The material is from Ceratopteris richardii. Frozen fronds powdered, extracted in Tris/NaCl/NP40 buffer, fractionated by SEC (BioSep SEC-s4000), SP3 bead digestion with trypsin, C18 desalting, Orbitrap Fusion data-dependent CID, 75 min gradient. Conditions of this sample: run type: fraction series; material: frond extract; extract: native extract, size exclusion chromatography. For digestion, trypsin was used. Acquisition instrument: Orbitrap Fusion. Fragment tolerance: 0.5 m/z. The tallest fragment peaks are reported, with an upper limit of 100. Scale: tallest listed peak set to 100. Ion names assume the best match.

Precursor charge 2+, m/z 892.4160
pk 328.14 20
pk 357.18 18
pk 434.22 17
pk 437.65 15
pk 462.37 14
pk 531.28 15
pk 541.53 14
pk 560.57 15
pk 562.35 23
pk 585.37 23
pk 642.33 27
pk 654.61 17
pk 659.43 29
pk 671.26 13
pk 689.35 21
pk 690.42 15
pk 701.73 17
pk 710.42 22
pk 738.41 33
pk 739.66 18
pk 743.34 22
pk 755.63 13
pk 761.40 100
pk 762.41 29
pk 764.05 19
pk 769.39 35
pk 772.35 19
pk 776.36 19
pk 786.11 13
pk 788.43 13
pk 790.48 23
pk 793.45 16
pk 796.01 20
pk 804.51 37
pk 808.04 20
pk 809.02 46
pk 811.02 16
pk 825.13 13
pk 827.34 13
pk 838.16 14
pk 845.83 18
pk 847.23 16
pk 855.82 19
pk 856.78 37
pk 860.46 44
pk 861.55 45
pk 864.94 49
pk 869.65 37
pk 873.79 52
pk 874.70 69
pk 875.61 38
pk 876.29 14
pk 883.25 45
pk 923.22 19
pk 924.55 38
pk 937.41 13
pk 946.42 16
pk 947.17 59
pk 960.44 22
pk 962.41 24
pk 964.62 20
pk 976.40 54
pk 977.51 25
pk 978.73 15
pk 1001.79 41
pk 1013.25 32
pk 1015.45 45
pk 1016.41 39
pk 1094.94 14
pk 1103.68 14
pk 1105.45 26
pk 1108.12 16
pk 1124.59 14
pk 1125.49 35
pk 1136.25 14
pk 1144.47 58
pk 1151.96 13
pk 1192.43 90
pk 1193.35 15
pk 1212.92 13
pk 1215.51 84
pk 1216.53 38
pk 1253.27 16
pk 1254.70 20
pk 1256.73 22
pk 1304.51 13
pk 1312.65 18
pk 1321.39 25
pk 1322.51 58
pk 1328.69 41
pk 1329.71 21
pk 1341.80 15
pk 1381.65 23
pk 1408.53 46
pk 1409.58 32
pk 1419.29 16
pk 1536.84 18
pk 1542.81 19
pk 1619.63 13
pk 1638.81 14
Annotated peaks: 689.35 (y7) | 804.51 (y8) | 861.55 (y9) | 976.40 (y10) | 1105.45 (y11) | 1192.43 (y12) | 1321.39 (y13) | 1408.53 (y14) | 761.40 (y15^2) | 811.02 (y16^2) | 923.22 (b8) | 1322.51 (b13) | 962.41 (b9-H2O) | 1619.63 (b16-H2O) | 1304.51 (b13-H2O or y13-NH3) | 883.25 (precursor-H2O^2) | 977.51 (y10 isotope) | 1193.35 (y12 isotope) | 1409.58 (y14 isotope)
Best candidate: YVLSESEDGN(deam)GAVDVTK, probability 70%